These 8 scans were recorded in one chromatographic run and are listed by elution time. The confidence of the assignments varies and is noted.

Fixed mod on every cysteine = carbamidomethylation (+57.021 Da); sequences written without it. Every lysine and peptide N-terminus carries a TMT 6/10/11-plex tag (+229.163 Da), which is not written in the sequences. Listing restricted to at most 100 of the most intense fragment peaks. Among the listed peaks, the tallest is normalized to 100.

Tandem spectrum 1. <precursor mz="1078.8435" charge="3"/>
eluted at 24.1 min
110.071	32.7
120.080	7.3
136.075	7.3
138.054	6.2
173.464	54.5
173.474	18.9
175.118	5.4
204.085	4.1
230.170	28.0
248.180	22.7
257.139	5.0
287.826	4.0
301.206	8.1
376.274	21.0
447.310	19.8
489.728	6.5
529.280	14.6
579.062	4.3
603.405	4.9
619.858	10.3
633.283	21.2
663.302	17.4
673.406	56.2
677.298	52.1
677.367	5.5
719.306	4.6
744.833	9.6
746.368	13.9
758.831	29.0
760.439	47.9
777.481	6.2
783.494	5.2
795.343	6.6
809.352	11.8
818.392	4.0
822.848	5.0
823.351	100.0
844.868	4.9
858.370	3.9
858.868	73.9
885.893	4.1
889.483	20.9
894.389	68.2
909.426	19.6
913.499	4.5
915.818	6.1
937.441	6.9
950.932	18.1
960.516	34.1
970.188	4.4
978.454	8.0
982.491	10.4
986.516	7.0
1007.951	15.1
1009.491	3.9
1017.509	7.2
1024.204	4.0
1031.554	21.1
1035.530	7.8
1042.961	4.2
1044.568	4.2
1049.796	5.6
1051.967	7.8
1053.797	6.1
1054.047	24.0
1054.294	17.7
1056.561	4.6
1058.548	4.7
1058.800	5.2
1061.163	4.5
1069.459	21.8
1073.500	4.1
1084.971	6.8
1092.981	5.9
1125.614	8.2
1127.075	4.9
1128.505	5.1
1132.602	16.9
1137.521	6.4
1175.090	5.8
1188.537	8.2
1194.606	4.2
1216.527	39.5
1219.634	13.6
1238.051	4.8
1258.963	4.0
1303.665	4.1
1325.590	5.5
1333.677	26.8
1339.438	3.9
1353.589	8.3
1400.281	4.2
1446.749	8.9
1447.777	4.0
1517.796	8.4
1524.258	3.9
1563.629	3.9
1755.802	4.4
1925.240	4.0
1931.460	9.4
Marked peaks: imm(H) = 110.071, imm(F) = 120.080, imm(Y) = 136.075, intact tag = 230.170, b1+ = 301.206, y1+ = 376.274, y2+ = 447.310, b4+ = 633.283, y4+ = 673.406, b9++ = 677.298, b5+ = 746.368, b10++ = 758.831, y5+ = 760.439, b11++ = 823.351, b12++ = 858.868, y6+ = 889.483, b13++ = 894.389, b6+ = 909.426, b14++ = 950.932, y7+ = 960.516, b15++ = 1007.951, y8+ = 1031.554, b16-NH3++ = 1042.961, b7+ = 1069.459, b17-H2O++ = 1092.981, b18-H2O++ = 1128.505, y9+ = 1132.602, a8+ = 1188.537, b8+ = 1216.527, y10+ = 1219.634, a9+ = 1325.590, y11+ = 1333.677, b9+ = 1353.589, y12+ = 1446.749, y13+ = 1517.796
Peptide candidates:
1. AGCDLYCFHYEAAINSTAAESPEAK with an M+1 precursor: 0.99
Elemental formula: C135[13C]8H215N33[15N]2O46S2; Backbone bonds with an ion: 21 of 24; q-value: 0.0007

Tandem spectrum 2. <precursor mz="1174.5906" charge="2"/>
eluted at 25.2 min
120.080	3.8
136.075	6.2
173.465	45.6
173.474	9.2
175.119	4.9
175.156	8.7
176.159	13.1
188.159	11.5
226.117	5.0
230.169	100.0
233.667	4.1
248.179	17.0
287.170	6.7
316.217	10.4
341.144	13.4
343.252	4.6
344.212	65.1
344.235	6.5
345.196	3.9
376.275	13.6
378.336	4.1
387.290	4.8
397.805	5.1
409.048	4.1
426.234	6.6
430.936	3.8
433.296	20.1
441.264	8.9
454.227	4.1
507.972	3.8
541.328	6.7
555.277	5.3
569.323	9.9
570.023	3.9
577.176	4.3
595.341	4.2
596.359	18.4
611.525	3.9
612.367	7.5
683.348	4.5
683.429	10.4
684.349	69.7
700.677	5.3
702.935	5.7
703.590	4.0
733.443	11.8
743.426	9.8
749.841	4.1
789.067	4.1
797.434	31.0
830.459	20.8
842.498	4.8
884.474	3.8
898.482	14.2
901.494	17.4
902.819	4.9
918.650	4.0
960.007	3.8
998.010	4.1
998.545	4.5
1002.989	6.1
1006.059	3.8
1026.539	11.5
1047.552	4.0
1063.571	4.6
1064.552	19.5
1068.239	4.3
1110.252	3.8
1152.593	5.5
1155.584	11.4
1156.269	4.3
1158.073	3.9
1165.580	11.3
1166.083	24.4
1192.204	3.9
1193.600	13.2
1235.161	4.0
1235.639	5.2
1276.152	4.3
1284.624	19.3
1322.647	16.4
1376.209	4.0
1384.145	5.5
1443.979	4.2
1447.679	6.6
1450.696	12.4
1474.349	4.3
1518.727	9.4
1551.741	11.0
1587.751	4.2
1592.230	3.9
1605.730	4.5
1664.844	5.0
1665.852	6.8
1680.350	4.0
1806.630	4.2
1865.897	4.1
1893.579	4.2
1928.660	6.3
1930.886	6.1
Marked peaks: no assignments
Peptide candidates: no reliable match

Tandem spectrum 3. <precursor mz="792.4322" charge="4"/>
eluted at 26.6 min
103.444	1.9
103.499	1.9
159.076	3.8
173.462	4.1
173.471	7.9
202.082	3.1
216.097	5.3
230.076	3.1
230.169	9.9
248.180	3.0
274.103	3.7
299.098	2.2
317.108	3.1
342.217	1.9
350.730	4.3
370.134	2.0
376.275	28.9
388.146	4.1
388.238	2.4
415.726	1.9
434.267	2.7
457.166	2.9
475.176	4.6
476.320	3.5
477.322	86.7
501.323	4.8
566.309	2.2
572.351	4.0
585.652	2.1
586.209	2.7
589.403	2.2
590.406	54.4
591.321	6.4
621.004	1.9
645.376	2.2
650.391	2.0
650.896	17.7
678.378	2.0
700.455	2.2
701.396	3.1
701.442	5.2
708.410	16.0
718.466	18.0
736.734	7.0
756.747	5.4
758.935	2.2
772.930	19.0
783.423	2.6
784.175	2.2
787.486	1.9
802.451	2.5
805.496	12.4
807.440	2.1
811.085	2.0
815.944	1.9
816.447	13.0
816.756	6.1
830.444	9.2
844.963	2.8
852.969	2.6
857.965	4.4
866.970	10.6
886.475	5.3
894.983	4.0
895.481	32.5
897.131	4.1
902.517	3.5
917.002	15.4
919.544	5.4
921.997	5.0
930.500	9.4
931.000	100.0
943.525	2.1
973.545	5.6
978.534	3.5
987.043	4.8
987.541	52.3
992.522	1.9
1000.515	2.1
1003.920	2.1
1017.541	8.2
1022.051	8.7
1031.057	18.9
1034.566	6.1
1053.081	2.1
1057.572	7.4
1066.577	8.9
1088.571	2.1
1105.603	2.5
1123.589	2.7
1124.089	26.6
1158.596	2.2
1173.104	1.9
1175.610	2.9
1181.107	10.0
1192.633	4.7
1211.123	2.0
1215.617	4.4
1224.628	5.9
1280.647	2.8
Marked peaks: int(TG) = 159.076, int(NS) = 202.082, int(SQ) = 216.097, int(DN) = 230.076, intact tag = 230.169, int(SAD) = 274.103, int(DNS-H2O) = 299.098, int(DNS) = 317.108, y4-H2O++ = 350.730, y1+ = 376.275, int(SADN) = 388.146, b2+ = 388.238, y2+ = 477.322, b3+ = 501.323, y3+ = 590.406, b8++ = 650.896, y4-H2O+ = 700.455, b5+ = 701.396, y4-NH3+ = 701.442, b9++ = 708.410, y4+ = 718.466, b10++ = 772.930, y5-H2O+ = 787.486, a6+ = 802.451, y5+ = 805.496, b11-H2O++ = 807.440, b11++ = 816.447, b6+ = 830.444, b12-H2O++ = 857.965, b12++ = 866.970, b13-H2O++ = 886.475, b13++ = 895.481, y6-NH3+ = 902.517, y6+ = 919.544, b14-H2O++ = 921.997, b14++ = 931.000, b7+ = 943.525, b15-H2O++ = 978.534, b15++ = 987.541, y7-NH3+ = 1017.541, b16-H2O++ = 1022.051, b16++ = 1031.057, y7+ = 1034.566, b17-H2O++ = 1057.572, b17++ = 1066.577, y8-NH3+ = 1088.571, y8+ = 1105.603, b18++ = 1124.089, y9-NH3+ = 1175.610, b19++ = 1181.107, y9+ = 1192.633, b20-H2O++ = 1215.617, b20++ = 1224.628
Peptide candidates:
1. GTIAEELKDESTGAISADNSQLTK with an M+1 precursor: 0.99
Elemental formula: C126[13C]12H232N31[15N]3O49; Backbone bonds with an ion: 21 of 23; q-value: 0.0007

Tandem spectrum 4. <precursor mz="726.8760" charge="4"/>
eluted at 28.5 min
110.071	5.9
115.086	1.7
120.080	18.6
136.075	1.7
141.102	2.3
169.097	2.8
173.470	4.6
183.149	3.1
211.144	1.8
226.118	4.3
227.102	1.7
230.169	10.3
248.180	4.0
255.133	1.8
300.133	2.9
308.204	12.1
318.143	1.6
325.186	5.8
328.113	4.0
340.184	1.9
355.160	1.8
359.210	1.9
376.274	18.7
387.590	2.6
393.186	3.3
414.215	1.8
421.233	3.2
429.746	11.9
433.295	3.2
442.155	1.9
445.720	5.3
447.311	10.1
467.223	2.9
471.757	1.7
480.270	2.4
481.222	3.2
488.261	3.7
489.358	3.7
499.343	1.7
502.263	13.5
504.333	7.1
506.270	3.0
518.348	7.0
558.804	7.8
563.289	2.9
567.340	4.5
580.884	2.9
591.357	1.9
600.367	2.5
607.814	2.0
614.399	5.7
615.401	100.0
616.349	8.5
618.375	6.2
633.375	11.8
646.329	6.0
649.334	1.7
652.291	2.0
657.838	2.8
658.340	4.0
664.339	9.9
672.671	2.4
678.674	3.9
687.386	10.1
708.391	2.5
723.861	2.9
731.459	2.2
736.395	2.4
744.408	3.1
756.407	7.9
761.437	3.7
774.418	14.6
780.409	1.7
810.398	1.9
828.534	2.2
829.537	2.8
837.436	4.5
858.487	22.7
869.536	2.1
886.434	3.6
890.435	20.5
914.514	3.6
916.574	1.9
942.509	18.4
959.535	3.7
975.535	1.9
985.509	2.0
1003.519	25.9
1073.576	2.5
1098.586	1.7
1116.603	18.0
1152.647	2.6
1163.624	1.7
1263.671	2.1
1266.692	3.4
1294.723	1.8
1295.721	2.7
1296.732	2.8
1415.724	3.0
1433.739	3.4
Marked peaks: imm(F) = 120.080, intact tag = 230.169, int(PIN) = 325.186, int(PDD) = 328.113, int(PQE) = 355.160, b1+ = 359.210, y1+ = 376.274, y5-NH3++ = 421.233, y5++ = 429.746, int(NPDD) = 442.155, y6-NH3++ = 471.757, y6++ = 480.270, y2+ = 504.333, b4+ = 616.349, y3+ = 633.375, int(PINPDD) = 652.291, b5+ = 687.386, y4-NH3+ = 744.408, b6-H2O+ = 756.407, y4+ = 761.437, b6+ = 774.418, y12-H2O++ = 810.398, y5+ = 858.487, a8+ = 914.514, b8+ = 942.509, y6+ = 959.535, b10+ = 1152.647, y8+ = 1163.624, b11+ = 1266.692
Peptide candidates:
1. ESGIASPAPINPDDFGFTPQEQK with an M+1 precursor: 0.99
Elemental formula: C124[13C]8H201N29[15N]2O42; Backbone bonds with an ion: 14 of 22; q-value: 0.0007

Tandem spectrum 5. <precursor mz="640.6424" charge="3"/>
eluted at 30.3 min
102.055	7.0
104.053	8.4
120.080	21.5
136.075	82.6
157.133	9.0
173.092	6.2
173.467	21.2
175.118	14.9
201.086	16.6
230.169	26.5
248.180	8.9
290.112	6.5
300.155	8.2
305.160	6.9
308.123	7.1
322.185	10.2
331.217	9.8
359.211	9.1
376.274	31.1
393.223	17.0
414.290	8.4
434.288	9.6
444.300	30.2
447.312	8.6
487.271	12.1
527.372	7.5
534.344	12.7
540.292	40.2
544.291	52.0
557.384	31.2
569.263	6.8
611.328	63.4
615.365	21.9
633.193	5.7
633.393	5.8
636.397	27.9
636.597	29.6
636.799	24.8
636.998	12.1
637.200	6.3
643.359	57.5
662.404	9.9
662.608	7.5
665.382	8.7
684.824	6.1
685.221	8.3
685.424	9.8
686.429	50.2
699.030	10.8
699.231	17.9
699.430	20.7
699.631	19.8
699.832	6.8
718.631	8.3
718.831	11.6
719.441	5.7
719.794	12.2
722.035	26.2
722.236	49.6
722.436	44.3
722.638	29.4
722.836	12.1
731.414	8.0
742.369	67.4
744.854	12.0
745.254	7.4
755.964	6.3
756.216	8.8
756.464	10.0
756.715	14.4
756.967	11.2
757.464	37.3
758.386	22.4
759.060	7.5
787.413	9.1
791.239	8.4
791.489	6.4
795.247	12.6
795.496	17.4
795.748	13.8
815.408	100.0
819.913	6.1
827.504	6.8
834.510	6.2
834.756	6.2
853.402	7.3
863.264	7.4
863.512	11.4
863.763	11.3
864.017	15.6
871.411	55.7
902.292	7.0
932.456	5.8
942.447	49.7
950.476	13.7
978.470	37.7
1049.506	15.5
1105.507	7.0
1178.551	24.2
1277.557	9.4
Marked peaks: imm(E) = 102.055, imm(M) = 104.053, imm(F) = 120.080, imm(Y) = 136.075, int(AE-CO) = 173.092, y1+ = 175.118, int(AE) = 201.086, intact tag = 230.169, y2-NH3+ = 305.160, y2+ = 322.185, a1+ = 331.217, b1+ = 359.211, y3+ = 393.223, b2+ = 487.271, y4+ = 540.292, b3+ = 544.291, y5+ = 611.328, a4+ = 615.365, b4+ = 643.359, y6+ = 742.369, b5+ = 758.386, a6+ = 787.413, b6+ = 815.408, y7-H2O+ = 853.402, y7+ = 871.411, y8+ = 942.447, a7+ = 950.476, b7+ = 978.470, b8+ = 1049.506, y9+ = 1105.507, b9+ = 1178.551, y11+ = 1277.557
Peptide candidates:
1. EQGVN[Deamidated]GYAEMAFAFR: 0.99
Elemental formula: C83[13C]4H127N20[15N]O26S; Mass error: -1.7 ppm; Backbone bonds with an ion: 14 of 14; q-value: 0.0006

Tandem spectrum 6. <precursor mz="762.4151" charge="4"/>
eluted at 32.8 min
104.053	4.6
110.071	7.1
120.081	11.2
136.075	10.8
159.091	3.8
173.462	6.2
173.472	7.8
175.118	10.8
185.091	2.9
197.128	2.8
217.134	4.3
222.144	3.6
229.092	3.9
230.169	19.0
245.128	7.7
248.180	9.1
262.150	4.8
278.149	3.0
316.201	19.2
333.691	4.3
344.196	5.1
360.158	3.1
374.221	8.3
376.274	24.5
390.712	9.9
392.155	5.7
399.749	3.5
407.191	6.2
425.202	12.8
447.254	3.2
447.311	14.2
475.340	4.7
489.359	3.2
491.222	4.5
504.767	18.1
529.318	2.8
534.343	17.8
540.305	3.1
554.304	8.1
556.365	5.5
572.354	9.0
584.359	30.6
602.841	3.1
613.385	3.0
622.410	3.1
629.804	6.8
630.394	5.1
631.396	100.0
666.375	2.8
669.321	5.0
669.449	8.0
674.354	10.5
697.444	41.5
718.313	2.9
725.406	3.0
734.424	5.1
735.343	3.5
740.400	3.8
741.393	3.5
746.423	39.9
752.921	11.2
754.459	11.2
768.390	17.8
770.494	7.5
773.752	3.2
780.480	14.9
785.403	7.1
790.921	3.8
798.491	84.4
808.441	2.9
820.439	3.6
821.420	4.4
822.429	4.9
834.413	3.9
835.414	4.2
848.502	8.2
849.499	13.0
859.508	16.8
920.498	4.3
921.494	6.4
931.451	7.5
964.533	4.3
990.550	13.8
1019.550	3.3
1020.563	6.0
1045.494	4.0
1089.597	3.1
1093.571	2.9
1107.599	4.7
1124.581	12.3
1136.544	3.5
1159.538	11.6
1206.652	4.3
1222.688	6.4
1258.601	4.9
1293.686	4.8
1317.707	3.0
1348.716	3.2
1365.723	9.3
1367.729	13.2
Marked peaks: imm(M) = 104.053, imm(F) = 120.081, imm(Y) = 136.075, int(SP) = 185.091, int(PF-CO) = 217.134, int(GGN) = 229.092, intact tag = 230.169, int(PF) = 245.128, y4++ = 316.201, int(PFV) = 344.196, int(MID) = 360.158, b2+ = 374.221, y1+ = 376.274, int(YGGN) = 392.155, int(PPTE) = 425.202, y2+ = 447.311, y3+ = 534.343, a4+ = 556.365, b4+ = 584.359, y4-H2O+ = 613.385, y4+ = 631.396, int(PPTEPF) = 669.321, a5+ = 669.449, b5+ = 697.444, y5+ = 746.423, a6+ = 770.494, b6-H2O+ = 780.480, b6+ = 798.491, y6+ = 859.508, y7+ = 990.550, y19++ = 1124.581, b10+ = 1222.688, y11+ = 1317.707
Peptide candidates:
1. GSPLLTPPTEPFVYGGNVMIDPSAK with an M+1 precursor: 0.99
Elemental formula: C134[13C]8H223N29[15N]2O40S; Backbone bonds with an ion: 13 of 24; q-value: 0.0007

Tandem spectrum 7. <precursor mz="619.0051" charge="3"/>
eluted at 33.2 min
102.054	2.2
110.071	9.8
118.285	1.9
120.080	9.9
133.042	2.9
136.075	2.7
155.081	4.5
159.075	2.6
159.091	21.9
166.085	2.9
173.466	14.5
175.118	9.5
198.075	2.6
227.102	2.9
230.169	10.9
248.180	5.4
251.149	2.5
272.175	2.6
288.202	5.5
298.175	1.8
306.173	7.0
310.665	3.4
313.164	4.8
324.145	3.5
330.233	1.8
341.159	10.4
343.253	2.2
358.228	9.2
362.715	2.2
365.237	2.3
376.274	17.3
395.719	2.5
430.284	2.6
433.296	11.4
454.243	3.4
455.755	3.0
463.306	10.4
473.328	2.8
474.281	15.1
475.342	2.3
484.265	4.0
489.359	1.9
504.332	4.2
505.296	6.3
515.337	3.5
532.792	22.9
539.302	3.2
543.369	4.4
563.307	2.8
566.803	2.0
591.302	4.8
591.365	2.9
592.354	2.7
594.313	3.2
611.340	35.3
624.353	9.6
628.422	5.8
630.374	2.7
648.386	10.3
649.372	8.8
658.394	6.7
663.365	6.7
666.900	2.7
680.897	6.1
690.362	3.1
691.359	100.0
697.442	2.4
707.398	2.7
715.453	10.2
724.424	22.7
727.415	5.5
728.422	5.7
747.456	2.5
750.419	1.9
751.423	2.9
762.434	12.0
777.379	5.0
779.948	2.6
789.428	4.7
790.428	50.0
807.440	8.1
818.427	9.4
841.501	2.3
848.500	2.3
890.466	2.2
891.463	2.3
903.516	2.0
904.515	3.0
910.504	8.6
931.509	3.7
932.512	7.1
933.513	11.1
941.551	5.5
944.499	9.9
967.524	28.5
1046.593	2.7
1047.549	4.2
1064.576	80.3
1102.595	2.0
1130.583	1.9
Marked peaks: imm(H) = 110.071, imm(F) = 120.080, int(PG) = 155.081, imm(W) = 159.091, y1+ = 175.118, intact tag = 230.169, int(LH) = 251.149, y2+ = 288.202, y4++ = 306.173, int(HW) = 324.145, a1+ = 330.233, int(PGW) = 341.159, b1+ = 358.228, y5++ = 362.715, int(PGWL) = 454.243, y6++ = 455.755, y3+ = 474.281, y7++ = 484.265, b2+ = 505.296, y8++ = 532.792, int(PGWLH) = 591.302, y4-NH3+ = 594.313, y4+ = 611.340, a4+ = 663.365, b4+ = 691.359, y5-NH3+ = 707.398, y5+ = 724.424, a5+ = 762.434, int(PGWLHW) = 777.379, b5+ = 790.428, y6+ = 910.504, b7+ = 944.499, y7+ = 967.524, y8-NH3+ = 1047.549, y8+ = 1064.576, b8+ = 1130.583
Peptide candidates:
1. QFDAVPGWLHWLR with an M+1 precursor: 0.99
Elemental formula: C87[13C]4H129N22[15N]O19; Backbone bonds with an ion: 11 of 12; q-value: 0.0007

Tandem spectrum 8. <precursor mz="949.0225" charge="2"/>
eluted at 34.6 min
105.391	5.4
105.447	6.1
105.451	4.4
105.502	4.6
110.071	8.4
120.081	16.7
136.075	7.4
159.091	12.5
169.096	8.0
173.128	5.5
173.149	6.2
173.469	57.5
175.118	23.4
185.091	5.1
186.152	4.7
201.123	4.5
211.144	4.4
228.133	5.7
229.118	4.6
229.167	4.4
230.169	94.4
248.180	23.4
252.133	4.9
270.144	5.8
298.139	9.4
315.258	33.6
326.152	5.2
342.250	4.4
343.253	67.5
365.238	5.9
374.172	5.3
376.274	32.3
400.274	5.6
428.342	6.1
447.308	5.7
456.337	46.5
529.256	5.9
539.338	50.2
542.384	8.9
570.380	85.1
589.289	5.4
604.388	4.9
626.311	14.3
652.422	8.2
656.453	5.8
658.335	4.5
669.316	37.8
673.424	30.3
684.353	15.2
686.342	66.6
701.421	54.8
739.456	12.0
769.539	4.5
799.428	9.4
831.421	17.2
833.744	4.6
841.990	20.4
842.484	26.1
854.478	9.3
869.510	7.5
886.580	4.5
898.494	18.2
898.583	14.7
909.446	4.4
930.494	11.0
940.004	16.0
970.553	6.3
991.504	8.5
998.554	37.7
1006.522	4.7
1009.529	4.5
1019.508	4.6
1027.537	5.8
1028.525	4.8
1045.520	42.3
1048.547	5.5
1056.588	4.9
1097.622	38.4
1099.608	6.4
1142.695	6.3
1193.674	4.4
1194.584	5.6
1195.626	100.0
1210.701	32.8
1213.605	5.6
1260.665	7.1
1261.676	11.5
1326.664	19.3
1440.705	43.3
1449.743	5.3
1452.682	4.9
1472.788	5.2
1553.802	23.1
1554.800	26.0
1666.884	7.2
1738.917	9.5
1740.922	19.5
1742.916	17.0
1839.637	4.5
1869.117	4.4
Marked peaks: imm(W) = 159.091, int(PA) = 169.096, y1+ = 175.118, int(EV-CO) = 201.123, int(IP) = 211.144, int(IN) = 228.133, int(EV) = 229.118, intact tag = 230.169, int(PAE) = 298.139, a1+ = 315.258, int(PPM) = 326.152, b1+ = 343.253, a2+ = 428.342, b2+ = 456.337, a3+ = 542.384, b3+ = 570.380, y4+ = 589.289, y5-NH3+ = 669.316, a4+ = 673.424, y5+ = 686.342, b4+ = 701.421, y6+ = 799.428, b6+ = 869.510, y7+ = 898.494, prec-NH3++ = 940.004, a7+ = 970.553, b7+ = 998.554, y8-H2O+ = 1009.529, y8+ = 1027.537, b8+ = 1097.622, b9-NH3+ = 1193.674, y10+ = 1195.626, b9+ = 1210.701, y11+ = 1326.664, y12+ = 1440.705, y13+ = 1553.802, y13+ isotope = 1554.800
Peptide candidates:
1. LINMPAEVIPPMWR with an M+1 precursor: 0.99
Elemental formula: C85[13C]4H143N20[15N]O20S2; Backbone bonds with an ion: 10 of 13; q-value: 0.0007

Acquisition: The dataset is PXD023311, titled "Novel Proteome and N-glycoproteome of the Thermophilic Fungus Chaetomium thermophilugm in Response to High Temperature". The sample was obtained from Thermochaetoides thermophila. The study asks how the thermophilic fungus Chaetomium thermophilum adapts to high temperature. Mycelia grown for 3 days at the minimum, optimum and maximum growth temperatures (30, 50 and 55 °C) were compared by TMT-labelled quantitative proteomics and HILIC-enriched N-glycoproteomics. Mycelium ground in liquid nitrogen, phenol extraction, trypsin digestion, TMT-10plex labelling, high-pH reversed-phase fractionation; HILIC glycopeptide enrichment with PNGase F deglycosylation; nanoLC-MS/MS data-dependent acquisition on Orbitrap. Recorded for this sample: strain: CGMCC 3.17990; material: mycelium; medium: CCM medium; time: 3 days growth; temperature: 30, 50 and 55 °C mixed in one TMT set; fraction: 12. Cleavage enzyme: trypsin. The fragmentation method was HCD, and the measurements were made on Q Exactive Plus.